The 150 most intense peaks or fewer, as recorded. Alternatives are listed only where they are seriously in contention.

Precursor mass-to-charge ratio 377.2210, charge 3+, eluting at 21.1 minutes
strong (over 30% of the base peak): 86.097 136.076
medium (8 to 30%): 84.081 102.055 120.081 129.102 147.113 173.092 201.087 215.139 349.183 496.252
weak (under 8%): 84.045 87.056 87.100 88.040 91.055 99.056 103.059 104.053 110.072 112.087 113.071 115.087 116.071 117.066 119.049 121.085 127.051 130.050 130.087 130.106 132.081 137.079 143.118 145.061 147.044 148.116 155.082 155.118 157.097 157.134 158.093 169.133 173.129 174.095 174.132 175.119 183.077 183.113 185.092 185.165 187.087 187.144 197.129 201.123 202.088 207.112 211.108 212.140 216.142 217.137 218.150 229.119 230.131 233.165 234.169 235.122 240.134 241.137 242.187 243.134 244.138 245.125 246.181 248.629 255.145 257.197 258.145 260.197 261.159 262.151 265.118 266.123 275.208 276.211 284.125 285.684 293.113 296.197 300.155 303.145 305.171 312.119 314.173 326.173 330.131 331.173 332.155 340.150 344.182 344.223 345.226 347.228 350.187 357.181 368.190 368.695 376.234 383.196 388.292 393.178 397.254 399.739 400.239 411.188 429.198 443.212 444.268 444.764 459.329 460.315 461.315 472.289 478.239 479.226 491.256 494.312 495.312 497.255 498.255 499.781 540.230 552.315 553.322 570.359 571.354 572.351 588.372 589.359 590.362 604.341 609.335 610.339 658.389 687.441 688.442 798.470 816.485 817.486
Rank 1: IEAEVEALKK (firm)
Error: +1.9 ppm | Explained intensity: 45% | Observed mass: 1128.641 Da
What each peak is: 84.045 -> immonium E-H2O; 84.081 -> immonium K-NH3; 86.097 -> immonium L/I; 87.100 -> immonium L/I 13C; 102.055 -> immonium E; 103.059 -> immonium E 13C; 129.102 -> y1-H2O; 130.087 -> y1-NH3; 130.106 -> y1-H2O 13C; 147.113 -> y1; 148.116 -> y1 13C; 215.139 -> a2; 216.142 -> a2 13C; 243.134 -> b2; 244.138 -> b2 13C; 257.197 -> y2-H2O; 275.208 -> y2; 276.211 -> y2 13C; 285.684 -> y5-H2O^2; 300.155 -> internal AEV; 312.119 -> internal EAE-H2O; 314.173 -> b3; 330.131 -> internal EAE; 344.223 -> y6^2; 388.292 -> y3; 399.739 -> y7-H2O^2; 400.239 -> y7-H2O^2 13C; 429.198 -> internal EAEV; 443.212 -> b4; 444.268 -> y8^2; 459.329 -> y4; 499.781 -> y9-H2O^2; 570.359 -> y5-H2O; 588.372 -> y5; 687.441 -> y6; 688.442 -> y6 13C; 798.470 -> y7-H2O; 816.485 -> y7; 817.486 -> y7 13C

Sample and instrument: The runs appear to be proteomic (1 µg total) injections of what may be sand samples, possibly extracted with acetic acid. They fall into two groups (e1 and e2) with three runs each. The protease used was trypsin. Peptides were fragmented with HCD.